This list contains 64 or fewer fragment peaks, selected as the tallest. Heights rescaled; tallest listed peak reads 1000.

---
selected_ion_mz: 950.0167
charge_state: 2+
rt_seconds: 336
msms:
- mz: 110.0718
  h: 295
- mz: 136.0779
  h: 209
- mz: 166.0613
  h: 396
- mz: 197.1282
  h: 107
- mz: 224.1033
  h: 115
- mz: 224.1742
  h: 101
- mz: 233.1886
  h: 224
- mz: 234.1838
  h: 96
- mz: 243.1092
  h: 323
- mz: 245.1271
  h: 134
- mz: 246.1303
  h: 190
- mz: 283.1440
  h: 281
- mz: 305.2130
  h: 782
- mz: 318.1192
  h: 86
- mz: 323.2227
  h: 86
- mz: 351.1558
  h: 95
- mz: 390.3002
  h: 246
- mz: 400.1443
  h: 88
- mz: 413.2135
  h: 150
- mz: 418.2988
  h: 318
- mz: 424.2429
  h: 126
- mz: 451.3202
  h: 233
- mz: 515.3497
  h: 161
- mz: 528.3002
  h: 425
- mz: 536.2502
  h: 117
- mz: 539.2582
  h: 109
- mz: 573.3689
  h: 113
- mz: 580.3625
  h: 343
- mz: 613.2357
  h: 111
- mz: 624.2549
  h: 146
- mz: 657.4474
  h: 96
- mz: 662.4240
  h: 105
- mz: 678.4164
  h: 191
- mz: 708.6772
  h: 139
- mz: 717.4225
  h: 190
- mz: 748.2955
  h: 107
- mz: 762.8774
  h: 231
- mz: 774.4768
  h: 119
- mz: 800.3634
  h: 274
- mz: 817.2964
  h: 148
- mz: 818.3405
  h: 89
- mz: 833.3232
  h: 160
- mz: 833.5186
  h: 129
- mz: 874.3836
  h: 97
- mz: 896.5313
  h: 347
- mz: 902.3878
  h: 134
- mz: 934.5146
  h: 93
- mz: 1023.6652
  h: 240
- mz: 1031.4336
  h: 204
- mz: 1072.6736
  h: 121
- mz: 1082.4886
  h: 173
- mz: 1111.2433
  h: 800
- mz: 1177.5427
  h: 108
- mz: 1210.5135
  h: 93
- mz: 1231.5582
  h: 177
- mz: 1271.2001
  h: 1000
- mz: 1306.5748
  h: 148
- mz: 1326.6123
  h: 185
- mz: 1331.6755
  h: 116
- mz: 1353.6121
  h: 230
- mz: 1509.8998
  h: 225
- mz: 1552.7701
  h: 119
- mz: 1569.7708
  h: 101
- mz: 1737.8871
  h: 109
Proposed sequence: (tmtpro)-LPFYNQDHEK(tmtpro)
Est. probability: 0.98
Modified residues: a TMTpro tag on the N-terminus and a TMTpro tag on K10; Elemental formula: C75[13C]14H133N17[15N]4O24; Theoretical neutral mass: 1898.0183 Da; Matched intensity: 22%; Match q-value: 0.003; Neutral mass: 1898.019 Da
Assignments: 110.0718 (imm. H), 136.0779 (imm. Y), 305.2130 (whole tag), 390.3002 (a1), 418.2988 (b1), 451.3202 (y1), 515.3497 (b2), 580.3625 (y2), 662.4240 (b3), 717.4225 (y3)

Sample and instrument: Sample origin: Homo sapiens. Experimental condition: run type: fraction series; material: spinal cord tissue; extract: high-pH reversed-phase peptide fraction; fraction: 05. Enzymatic digestion was performed using trypsin. Spectra were recorded on Orbitrap Astral using HCD fragmentation.